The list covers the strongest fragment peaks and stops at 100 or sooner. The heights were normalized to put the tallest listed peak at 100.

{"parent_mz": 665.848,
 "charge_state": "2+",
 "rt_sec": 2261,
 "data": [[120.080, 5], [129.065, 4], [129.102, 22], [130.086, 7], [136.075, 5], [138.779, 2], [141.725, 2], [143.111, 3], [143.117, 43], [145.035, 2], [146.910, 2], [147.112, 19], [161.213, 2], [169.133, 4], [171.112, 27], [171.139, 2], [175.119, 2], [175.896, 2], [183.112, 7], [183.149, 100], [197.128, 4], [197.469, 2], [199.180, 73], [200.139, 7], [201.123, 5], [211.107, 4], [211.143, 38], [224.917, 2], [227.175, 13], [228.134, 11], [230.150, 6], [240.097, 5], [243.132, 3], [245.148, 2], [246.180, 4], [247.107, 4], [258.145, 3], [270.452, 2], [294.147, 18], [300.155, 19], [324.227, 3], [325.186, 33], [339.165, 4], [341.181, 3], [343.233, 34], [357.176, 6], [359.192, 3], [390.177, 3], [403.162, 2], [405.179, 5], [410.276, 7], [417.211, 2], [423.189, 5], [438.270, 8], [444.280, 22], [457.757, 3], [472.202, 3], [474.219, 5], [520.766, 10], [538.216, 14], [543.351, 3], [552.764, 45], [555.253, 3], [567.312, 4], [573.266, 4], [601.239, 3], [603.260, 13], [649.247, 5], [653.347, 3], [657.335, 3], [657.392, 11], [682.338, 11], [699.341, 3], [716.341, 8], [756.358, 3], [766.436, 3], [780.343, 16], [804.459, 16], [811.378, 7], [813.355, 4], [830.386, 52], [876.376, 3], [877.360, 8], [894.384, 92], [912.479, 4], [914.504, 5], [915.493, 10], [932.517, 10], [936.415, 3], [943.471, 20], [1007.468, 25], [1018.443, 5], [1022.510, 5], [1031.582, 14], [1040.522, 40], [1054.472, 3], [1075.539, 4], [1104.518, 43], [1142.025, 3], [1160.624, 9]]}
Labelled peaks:
y1+ +K: 147.11
y2+ +M[+15.9949]: 294.15
y3+ +E: 423.19
y4+ +D: 538.22
y6+ +IE: 780.34
y7+ +N: 894.38
y8+ +I: 1007.47
y9+ +P: 1104.52
y9++: 552.76
b2+ +LI: 227.18
b3+ +P: 324.23
y1-H2O+: 129.10
y1-NH3+: 130.09
y2-CH4SO+: 230.15
y3-CH4SO+: 359.19
y3-H2O+: 405.18
y4-CH4SO+: 474.22
y5-CH4SO+: 603.26
y5-H2O+: 649.25
y6-CH4SO+: 716.34
y7-CH4SO+: 830.39
y7-H2O+: 876.38
y7-NH3+: 877.36
y8-CH4SO+: 943.47
y9-CH4SO+: 1040.52
y9-CH4SO++: 520.77
a2+: 199.18
p-NH3++: 657.34
internal-PIN: 325.19
internal-NIE-H2O: 339.17
internal-NIE: 357.18
internal-IPIN: 438.27
internal-NIED: 472.20
internal-PINIE: 567.31
internal-PINIED: 682.34
Sequence: LIPINIEDEM[+15.9949]K, very high, 99%
Theoretical neutral mass: 1329.6850 Da; Intensity explained: 54%; Bond coverage: 8 of 10; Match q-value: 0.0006; Protein's organism: Flavobacterium johnsoniae; Precursor neutral mass: 1329.681 Da

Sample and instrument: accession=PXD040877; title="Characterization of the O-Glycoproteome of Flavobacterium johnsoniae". Species: Flavobacterium johnsoniae UW101. The sample: strain: UW101; extract: SDS-PAGE gel bands, trypsin digest. Protease: trypsin. The spectra were recorded on Orbitrap Fusion Lumos.